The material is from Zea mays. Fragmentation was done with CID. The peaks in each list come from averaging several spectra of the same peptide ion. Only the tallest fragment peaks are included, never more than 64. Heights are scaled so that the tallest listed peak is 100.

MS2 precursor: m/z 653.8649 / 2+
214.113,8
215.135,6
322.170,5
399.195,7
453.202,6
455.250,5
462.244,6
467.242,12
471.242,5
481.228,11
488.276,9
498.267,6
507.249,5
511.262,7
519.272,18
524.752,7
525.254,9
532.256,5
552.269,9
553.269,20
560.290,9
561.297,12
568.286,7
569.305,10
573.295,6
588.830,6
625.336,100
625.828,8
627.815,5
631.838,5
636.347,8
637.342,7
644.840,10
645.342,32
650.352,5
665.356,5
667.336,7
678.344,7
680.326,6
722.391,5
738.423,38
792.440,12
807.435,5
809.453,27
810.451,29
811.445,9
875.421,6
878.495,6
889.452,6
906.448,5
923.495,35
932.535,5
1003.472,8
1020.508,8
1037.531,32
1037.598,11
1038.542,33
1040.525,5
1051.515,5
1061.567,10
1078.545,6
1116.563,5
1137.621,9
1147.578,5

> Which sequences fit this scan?
* GLVNNAIHLEAR - very high

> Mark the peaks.
internal VN (214.11) | internal VNNA (399.20) | y8^2 (462.24) | y4-17 (471.24) | b5-17 (481.23) | y4 (488.28) | b5 (498.27) | y9^2 (519.27) | b6-17 (552.27) | y10-17^2 (560.29) | b6 (569.31) | y5 (625.34) | prec-18^2 (644.84) | prec-17^2 (645.34) | b7-17 (665.36) | y6 (738.42) | y7-17 (792.44) | y7 (809.45) | y8-17 (906.45) | y8 (923.50) | b9 (932.54) | y9-17 (1020.51) | y9 (1037.53) | y9 isotope (1038.54) | b10 (1061.57)

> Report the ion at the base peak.
The ion y5 gives the peak at m/z 625.336; it corresponds to the last 5 residues (HLEAR), charge 1+.

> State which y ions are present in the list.
y4, y5, y6, y7, y8 and y9.